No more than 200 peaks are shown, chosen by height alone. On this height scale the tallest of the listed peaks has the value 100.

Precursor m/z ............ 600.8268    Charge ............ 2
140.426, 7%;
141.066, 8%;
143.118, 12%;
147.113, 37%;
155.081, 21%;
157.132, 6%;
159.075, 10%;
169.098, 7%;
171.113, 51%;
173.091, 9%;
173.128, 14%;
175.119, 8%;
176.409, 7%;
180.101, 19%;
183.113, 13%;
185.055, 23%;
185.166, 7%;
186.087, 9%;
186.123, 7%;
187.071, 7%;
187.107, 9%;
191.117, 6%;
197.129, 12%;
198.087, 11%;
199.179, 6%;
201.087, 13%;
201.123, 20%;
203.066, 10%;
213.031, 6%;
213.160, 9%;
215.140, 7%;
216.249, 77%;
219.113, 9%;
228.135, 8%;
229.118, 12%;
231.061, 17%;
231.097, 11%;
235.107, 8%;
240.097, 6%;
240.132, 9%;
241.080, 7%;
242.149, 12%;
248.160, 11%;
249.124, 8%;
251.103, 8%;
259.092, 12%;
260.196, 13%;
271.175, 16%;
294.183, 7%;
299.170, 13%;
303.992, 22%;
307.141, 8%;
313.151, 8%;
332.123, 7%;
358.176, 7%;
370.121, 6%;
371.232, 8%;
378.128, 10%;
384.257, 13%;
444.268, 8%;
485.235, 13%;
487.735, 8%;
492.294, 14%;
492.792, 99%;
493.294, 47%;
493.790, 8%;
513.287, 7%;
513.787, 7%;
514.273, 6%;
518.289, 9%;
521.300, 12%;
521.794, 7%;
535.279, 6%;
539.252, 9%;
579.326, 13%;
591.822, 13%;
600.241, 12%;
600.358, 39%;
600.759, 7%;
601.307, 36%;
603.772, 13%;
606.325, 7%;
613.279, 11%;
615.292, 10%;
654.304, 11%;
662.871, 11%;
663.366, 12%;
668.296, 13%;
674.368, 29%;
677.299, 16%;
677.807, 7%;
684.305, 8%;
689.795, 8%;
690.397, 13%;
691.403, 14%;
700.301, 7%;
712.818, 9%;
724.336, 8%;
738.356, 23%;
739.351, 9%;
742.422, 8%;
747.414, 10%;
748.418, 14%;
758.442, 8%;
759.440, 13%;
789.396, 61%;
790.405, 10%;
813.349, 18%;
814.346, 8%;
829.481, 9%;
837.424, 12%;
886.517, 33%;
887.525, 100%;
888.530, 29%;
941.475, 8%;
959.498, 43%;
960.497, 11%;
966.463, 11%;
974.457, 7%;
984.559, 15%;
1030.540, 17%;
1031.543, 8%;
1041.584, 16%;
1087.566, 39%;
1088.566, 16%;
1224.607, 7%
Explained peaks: [(147.113, "y1+ +K"), (260.196, "y2+ +I"), (674.368, "y6+"), (789.396, "y7+ +D"), (959.498, "y9+ +GL"), (1030.540, "y10+ +A"), (1087.566, "y11+ +G"), (171.113, "b2+ +LG"), (242.149, "b3+ +A"), (299.170, "b4+ +G"), (371.232, "y3-H2O+"), (535.279, "y11-H2O++"), (143.118, "a2+"), (271.175, "a4+"), (591.822, "p-H2O++"), (186.087, "internal GAG"), (790.405, "y7+ isotope"), (960.497, "y9+ isotope"), (1031.543, "y10+ isotope"), (1088.566, "y11+ isotope")]
Match: LGAGLDGVEEIK 99%
Formula: C52H89N13O19 | Calculated monoisotopic mass: 1199.6398 Da | Cleavages seen: 8 of 11 | Protein's organism: Bos taurus | Neutral mass: 1199.639 Da
Another precursor seems to contribute: DDFAEEEEVHSFGYK [z=3] - b2+ 231.061, b3+ 378.128, y6+ 738.356, y7+ 837.424, y8+ 966.463

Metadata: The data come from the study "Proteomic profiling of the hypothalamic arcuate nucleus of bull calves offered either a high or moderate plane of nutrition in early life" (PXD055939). Material from Bos taurus was analysed. Sample conditions: material: hypothalamic arcuate nucleus. enzyme=trypsin. These are HCD spectra acquired on Q Exactive HF.